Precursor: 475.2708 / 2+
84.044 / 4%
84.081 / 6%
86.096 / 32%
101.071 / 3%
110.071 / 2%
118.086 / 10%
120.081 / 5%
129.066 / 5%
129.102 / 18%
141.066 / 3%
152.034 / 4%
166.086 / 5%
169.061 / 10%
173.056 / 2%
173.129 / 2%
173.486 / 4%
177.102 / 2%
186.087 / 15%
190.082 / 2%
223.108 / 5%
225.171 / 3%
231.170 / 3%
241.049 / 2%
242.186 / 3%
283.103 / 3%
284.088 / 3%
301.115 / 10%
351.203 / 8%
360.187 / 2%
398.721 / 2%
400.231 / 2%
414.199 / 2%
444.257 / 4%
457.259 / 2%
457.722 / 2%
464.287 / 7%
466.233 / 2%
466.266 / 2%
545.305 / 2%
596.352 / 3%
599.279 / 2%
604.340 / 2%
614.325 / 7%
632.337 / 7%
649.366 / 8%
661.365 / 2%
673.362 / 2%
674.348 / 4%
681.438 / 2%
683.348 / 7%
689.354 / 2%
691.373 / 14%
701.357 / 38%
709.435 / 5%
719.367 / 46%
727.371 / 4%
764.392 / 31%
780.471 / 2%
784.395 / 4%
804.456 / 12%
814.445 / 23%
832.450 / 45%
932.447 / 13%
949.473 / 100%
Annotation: 118.086 [y1 +V], 231.170 [y2 +L], 444.257 [b4], 545.305 [b5 +T], 632.337 [b6 +S], 719.367 [b7 +S], 360.187 [b7^2+], 832.450 [b8 +L], 614.325 [b6-H2O], 701.357 [b7-H2O], 814.445 [b8-H2O], 604.340 [a6], 691.373 [a7], 804.456 [a8], 466.266 [p-H2O^2+], 86.096 [imm. L/I]
Likeliest peptide: RISSTSSLV - 99%
Formula: C39H72N12O15 | Monoisotopic mass: 948.5240 Da | Mass error: +3.2 ppm | Intensity explained: 42% | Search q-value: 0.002 | Protein match: Transcription factor TFIIIB component B'' homolog (BDP1, A6H8Y1) | Protein's organism: Homo sapiens | Measured neutral mass: 948.527 Da
Likely interfering peptide: GQDGQLKGF, charge 2, m/z 475.24; its peaks: 166.086 [y1], 186.087 [b2], 223.108 [y2], 301.115 [b3], 351.203 [y3], 464.287 [y4], 599.279 [b6], 649.366 [y6], 727.371 [b7], 764.392 [y7], 784.395 [b8]

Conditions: The sample was obtained from Homo sapiens. Recorded for this sample: run type: fraction series; strain: SK-N-MC expressing HLA-A*02:01; material: cells; health: Ewing sarcoma; treatment: untreated; extract: HLA class I peptides (bb7.2 immunoprecipitation); fraction: 5. A protease was not used on the sample before the peptides were measured. Spectra from Orbitrap Fusion.